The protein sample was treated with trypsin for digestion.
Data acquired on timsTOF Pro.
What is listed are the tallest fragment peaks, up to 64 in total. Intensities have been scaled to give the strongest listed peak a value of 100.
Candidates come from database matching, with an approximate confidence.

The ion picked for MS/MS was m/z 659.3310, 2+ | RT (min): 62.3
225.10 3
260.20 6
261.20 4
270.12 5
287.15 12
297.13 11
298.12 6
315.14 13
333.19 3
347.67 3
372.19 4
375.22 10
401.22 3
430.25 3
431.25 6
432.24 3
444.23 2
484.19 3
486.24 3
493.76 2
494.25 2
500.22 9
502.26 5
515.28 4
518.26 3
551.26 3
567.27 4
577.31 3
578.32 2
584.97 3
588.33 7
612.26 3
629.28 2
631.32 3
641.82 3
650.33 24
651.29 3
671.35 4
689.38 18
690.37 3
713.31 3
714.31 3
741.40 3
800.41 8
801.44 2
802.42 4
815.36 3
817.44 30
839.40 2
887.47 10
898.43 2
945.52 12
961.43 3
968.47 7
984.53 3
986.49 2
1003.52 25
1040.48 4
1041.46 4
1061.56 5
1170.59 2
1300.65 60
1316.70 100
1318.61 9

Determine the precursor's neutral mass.
Applying (m/z − 1.00728) × 2 yields 1316.647 Da.

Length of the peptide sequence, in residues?
10 residues.

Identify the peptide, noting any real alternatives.
- QWWQTNVDIK: 99%

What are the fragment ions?
260.20 y2, 375.22 y3, 588.33 y5, 689.38 y6, 817.44 y7, 1003.52 y8, 502.26 y8^2+, 315.14 b2, 629.28 b4, 800.41 y7-17, 986.49 y8-17, 297.13 b2-18, 298.12 b2-17, 484.19 b3-17, 612.26 b4-17, 713.31 b5-17, 287.15 a2, 650.33 precursor-18^2+